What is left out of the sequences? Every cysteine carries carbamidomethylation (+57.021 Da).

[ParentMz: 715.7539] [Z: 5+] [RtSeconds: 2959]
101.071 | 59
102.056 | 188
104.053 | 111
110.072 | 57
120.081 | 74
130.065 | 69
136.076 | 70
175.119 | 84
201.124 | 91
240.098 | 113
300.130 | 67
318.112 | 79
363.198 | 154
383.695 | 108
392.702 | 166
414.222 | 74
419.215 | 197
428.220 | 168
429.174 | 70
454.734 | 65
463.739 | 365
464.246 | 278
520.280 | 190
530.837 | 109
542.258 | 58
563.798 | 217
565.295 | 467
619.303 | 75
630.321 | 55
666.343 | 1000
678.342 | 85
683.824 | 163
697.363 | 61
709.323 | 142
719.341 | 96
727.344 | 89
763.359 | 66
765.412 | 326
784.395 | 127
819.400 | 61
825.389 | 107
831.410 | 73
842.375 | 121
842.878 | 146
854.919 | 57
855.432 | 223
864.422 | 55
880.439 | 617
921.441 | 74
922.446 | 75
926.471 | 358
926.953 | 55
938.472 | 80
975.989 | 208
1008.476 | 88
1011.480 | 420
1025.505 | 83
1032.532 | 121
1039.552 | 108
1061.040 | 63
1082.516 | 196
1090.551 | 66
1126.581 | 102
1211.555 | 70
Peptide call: TERPVNSAALSPNYDHVVLGGGQEAMDVTTTSTR as its M+1 isotope [90%]
Modifications: none
Matched intensity: 75%
Protein: Eukaryotic translation initiation factor 3 subunit I (EIF3I, Q13347)
Organism: Homo sapiens
Observed mass: 3573.733 Da (M+1 peak)
Peak labels: 101.071 is imm(Q) | 102.056 is imm(E) | 104.053 is imm(M) | 110.072 is imm(H) | 136.076 is imm(Y) | 175.119 is y1 | 201.124 is internal-LS | 300.130 is internal-GGGQ | 318.112 is internal-AMD | 363.198 is y3 | 383.695 is b7-H2O 2+ | 392.702 is b7 2+ | 419.215 is b8-H2O 2+ | 428.220 is b8 2+ | 454.734 is b9-H2O 2+ | 463.739 is b9 2+ | 464.246 is y4 | 520.280 is b10 2+ | 563.798 is b11 2+ | 565.295 is y5 | 666.343 is y6 | 697.363 is b6 | 765.412 is y7 | 784.395 is b7 | 831.410 is b24 3+ | 855.432 is b8 | 880.439 is y8 | 926.471 is b9 | 975.989 is b18 2+ | 1011.480 is y9 | 1032.532 is b19 2+ | 1039.552 is b10 | 1061.040 is b20 2+ | 1082.516 is y10 | 1126.581 is b11 | 1211.555 is y11

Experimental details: Organism(s): Homo sapiens. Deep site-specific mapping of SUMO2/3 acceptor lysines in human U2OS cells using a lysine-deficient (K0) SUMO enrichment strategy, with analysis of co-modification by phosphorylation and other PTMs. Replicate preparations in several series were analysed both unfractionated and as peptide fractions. Sample details: strain: U2OS; material: cells; method: Q Exactive HF; fraction: F4. enzyme=trypsin. Fragment ions were generated by HCD.